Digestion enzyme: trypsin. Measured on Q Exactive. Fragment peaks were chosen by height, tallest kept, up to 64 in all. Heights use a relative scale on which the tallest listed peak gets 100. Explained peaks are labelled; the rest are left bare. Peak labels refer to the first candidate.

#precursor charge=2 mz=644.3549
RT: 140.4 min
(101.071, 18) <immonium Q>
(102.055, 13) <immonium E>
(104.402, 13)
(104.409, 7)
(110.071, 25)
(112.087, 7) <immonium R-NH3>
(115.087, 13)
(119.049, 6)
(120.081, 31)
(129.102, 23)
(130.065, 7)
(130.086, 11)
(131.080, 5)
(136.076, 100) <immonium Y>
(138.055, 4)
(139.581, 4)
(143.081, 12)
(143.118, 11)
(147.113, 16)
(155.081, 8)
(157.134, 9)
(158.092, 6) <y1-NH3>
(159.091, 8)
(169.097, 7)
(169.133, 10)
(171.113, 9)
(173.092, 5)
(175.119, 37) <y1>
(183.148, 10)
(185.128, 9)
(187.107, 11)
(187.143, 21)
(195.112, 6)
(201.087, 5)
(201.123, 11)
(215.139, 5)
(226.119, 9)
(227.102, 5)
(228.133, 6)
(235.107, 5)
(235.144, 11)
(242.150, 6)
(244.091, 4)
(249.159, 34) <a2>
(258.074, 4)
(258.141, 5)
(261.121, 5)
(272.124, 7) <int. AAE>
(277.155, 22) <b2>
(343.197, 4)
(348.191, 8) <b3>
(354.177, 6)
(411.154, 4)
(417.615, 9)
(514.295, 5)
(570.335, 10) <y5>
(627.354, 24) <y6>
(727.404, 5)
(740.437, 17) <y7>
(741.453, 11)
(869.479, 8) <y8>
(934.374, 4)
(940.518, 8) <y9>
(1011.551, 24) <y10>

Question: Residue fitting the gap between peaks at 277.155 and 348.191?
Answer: Gap 71.036: alanine (A), residue mass 71.037.

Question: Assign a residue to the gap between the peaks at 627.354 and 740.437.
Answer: It works out to 113.083, which fits leucine or isoleucine (L/I) (residue mass 113.084).

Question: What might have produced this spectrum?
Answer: YLAAELGPQGIR
Confidence in the match: 0.99
Competing matches: none found

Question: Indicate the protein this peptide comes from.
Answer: Enoyl-[acyl-carrier-protein] reductase [NADH] (L490_1153, A0ABR4R8J0), residues 174 to 185.